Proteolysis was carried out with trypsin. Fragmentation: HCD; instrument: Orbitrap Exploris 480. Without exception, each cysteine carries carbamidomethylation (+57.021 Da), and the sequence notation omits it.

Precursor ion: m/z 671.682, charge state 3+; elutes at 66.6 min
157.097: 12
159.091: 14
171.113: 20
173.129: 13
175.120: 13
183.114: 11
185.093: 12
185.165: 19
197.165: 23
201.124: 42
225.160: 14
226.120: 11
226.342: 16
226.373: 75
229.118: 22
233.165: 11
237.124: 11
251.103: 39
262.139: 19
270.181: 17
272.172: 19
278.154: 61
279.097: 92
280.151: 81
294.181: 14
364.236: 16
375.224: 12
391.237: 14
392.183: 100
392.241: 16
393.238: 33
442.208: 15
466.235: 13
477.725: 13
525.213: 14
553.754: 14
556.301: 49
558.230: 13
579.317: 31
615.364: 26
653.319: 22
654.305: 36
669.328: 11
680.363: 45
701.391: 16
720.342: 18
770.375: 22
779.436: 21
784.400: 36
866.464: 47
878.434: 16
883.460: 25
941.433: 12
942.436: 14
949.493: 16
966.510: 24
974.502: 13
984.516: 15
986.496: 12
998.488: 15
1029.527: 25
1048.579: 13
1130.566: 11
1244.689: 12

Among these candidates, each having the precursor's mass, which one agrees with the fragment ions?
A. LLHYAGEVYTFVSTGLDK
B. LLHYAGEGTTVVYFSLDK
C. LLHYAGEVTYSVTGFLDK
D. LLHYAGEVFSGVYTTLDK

Best fit: C
Match counts for b and y ions: 7 for A, 4 for B, 12 for C and 6 for D.

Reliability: 99%
Annotation:
262.139: y2
375.224: y3
579.317: y5
680.363: y6
779.436: y7
866.464: y8
1029.527: y9
1130.566: y10
364.236: b3
784.400: b7
883.460: b8
984.516: b9
966.510: b9-18